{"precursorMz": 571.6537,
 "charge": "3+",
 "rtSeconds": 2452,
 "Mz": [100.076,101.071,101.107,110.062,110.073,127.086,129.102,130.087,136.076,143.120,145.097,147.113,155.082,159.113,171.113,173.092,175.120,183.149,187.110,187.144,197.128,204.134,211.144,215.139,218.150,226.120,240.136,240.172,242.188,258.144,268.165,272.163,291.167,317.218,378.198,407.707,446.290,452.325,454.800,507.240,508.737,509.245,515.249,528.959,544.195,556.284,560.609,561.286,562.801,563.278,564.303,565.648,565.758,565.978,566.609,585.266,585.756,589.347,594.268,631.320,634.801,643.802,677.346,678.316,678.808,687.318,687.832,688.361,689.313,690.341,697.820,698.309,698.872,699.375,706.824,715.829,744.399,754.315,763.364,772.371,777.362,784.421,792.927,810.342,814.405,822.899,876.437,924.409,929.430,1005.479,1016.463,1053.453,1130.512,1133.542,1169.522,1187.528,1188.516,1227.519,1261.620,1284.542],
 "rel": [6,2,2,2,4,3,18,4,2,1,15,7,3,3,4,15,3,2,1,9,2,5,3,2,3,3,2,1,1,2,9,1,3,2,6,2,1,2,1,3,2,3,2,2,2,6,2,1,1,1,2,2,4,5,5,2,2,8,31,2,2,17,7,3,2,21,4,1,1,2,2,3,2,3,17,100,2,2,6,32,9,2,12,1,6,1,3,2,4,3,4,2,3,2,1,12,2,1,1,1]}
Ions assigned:
147.113: y1 +K
218.150: y2 +A
317.218: y3 +V
159.113: y3++
561.286: y5 +ED
690.341: y6 +E
777.362: y7 +S
876.437: y8 +V
1005.479: y9 +E
1133.542: y10 +Q
1261.620: y11 +K
631.320: y11++
744.399: y13++ +II
792.927: y14++ +P
452.325: b4
698.872: b12++
129.102: y1-H2O
130.087: y1-NH3
784.421: y14-NH3++
101.107: a1
565.648: precursor-H2O+++
565.978: precursor-NH3+++
101.071: immonium Q
699.375: b12++ isotope
Peptide: KPIIKQEVSEEDVAK - strong
PTMs: none
Calculated mass: 1711.9356 Da
Mass error: +2.1 ppm
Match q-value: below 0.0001
Order not shown by the fragments: E11-D12
Likely also present: ATIGSVGNSDHGLESSGK/3 at m/z 572.61, with b2 173.092, y2 204.134, y3 291.167, y4 378.198, y5 507.240, y7 677.346, y8 814.405, y9 929.430, y10 1016.463, y11 1130.512, y12 1187.528

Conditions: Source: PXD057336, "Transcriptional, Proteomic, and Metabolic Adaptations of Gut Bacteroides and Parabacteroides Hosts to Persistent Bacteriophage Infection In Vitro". The proteins had been digested by trypsin. The fragmentation method was HCD, and the measurements were made on Orbitrap Exploris 480.